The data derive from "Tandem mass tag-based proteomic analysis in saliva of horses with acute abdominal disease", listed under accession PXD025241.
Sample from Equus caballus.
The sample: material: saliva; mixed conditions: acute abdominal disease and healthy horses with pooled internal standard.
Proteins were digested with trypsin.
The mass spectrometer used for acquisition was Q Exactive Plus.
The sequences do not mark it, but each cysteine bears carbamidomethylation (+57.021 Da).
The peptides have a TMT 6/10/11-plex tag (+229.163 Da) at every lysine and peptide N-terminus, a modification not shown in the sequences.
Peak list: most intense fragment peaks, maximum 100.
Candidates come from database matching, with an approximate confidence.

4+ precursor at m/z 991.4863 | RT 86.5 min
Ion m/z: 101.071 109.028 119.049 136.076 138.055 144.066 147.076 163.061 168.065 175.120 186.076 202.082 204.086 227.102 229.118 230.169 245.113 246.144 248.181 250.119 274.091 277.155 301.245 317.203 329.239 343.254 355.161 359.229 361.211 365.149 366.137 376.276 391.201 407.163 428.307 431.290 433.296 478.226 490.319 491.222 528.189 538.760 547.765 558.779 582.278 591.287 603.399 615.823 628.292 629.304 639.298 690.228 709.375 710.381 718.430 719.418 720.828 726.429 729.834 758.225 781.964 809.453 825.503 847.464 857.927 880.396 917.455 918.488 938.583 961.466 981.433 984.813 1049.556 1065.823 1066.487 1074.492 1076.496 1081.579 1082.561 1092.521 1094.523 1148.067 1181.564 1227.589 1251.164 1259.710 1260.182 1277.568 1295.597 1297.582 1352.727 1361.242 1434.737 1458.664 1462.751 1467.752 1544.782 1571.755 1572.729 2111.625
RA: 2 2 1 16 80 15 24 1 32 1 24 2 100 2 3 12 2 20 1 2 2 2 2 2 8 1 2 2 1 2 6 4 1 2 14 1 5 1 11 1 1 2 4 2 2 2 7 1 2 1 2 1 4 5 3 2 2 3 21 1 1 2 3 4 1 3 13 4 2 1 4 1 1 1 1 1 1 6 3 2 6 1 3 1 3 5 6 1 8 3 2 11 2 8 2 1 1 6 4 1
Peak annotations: y1 (376.276); y2 (433.296); y3 (490.319); y4 (603.399); y5 (718.430); y6 (847.464); y8 (1081.579); b1 (329.239); b2 (428.307); b6 (726.429); b7 (825.503); b8 (938.583); a1 (301.245); oxonium HexNAc fragment (138.055); oxonium HexNAc fragment (144.066); oxonium HexNAc-2H2O (168.065); oxonium HexNAc-H2O (186.076); oxonium HexNAc (204.086); oxonium HexHexNAc (366.137); oxonium Hex2HexNAc (528.189); Y0 2+ (1259.710); Y1 2+ (1361.242); internal GSG (202.082); internal DL (229.118); Q immonium (101.071); Y immonium (136.076); intact tag (230.169)
Sequences that fit:
* VVPGSGVLNGTQVYAEDLGGK plus an N-glycan near 1445 Da; its composition is open [probable]
Observed mass: 3961.916 Da